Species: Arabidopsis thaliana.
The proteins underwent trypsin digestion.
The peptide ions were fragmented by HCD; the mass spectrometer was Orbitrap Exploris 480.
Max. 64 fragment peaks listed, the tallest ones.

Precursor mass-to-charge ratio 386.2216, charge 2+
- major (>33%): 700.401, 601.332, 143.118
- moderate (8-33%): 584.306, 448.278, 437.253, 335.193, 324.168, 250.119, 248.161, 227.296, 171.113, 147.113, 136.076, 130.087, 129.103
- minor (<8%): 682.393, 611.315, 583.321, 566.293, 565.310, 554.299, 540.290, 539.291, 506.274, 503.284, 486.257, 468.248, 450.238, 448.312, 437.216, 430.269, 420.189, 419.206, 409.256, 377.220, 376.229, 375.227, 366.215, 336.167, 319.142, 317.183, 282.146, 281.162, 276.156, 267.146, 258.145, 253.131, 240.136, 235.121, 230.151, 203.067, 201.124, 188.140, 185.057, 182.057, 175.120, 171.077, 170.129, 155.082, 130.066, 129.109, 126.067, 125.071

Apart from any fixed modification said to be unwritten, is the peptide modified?
Yes, it bears oxidation on H3.

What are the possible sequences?
- AVH[Oxidation]LSTK: 0.90

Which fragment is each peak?
129.10 is y1-18, 130.09 is y1-17, 143.12 is a2, 147.11 is y1, 171.11 is b2, 201.12 is LS internal, 230.15 is y2-18, 248.16 is y2, 253.13 is VH[Oxidation] internal, 267.15 is H[Oxidation]L internal, 317.18 is y3-18, 324.17 is b3, 335.19 is y3, 366.22 is VH[Oxidation]L internal, 377.22 is p-18^2+, 409.26 is a4, 430.27 is y4-18, 437.25 is b4, 448.28 is y4, 506.27 is b5-18, 583.32 is y5-18, 584.31 is y5-17, 601.33 is y5, 682.39 is y6-18, 700.40 is y6

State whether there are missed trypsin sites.
No site was missed.

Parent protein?
Oil body-associated protein 1A (OBAP1A, Q9ZVY7), residues 4 to 10.